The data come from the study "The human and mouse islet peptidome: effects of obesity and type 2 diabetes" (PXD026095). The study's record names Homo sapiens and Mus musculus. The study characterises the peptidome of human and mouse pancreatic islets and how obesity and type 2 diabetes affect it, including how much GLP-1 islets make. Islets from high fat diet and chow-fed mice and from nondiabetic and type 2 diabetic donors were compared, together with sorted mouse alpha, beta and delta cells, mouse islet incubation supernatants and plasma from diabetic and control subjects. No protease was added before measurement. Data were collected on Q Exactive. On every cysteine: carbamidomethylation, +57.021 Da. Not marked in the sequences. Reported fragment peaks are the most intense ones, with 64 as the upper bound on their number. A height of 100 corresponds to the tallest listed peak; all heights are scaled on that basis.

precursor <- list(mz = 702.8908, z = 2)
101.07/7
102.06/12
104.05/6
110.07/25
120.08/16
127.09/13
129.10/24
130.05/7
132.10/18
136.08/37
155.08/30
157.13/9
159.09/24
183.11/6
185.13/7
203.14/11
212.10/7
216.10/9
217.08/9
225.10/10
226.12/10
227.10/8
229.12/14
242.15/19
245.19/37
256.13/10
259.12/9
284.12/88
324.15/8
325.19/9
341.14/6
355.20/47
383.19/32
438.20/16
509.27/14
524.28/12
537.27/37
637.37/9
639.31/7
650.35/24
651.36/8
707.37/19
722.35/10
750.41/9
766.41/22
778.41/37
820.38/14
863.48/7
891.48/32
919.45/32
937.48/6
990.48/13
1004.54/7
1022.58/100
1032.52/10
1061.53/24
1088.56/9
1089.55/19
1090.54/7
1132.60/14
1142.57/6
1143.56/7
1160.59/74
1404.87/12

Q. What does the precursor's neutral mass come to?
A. 1403.767 Da, found by subtracting 1.00728 from the m/z and multiplying the difference by 2.

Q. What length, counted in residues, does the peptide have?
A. Length: 14 residues.

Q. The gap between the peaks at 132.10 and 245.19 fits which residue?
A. A difference of 113.09 is observed; it matches leucine or isoleucine (L/I), residue mass 113.08.

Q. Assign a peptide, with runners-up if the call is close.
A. GPEVPPENVLGALL - secure

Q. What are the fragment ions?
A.
| m/z | ion |
|---|---|
| 132.10 | y1 |
| 245.19 | y2 |
| 1022.58 | y10 |
| 155.08 | b2 |
| 284.12 | b3 |
| 383.19 | b4 |
| 820.38 | b8 |
| 919.45 | b9 |
| 1032.52 | b10 |
| 1089.55 | b11 |
| 1160.59 | b12 |
| 1143.56 | b12-NH3 |
| 127.09 | a2 |
| 256.13 | a3 |
| 355.20 | a4 |
| 1004.54 | a10 |
| 1132.60 | a12 |
| 157.13 | int(AL-CO) |
| 185.13 | int(AL) |
| 227.10 | int(PE) |
| 229.12 | int(EV) |
| 242.15 | int(LGA) |
| 324.15 | int(PPE) |
| 341.14 | int(PEN) |
| 438.20 | int(PPEN) |
| 537.27 | int(PPENV) |
| 650.35 | int(PPENVL) |
| 102.06 | imm E |
| 651.36 | int(PPENVL)+i |
| 1090.54 | b11+i |

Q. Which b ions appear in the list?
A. b2, b3, b4, b8, b9, b10, b11 and b12.

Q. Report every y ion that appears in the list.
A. y1, y2 and y10.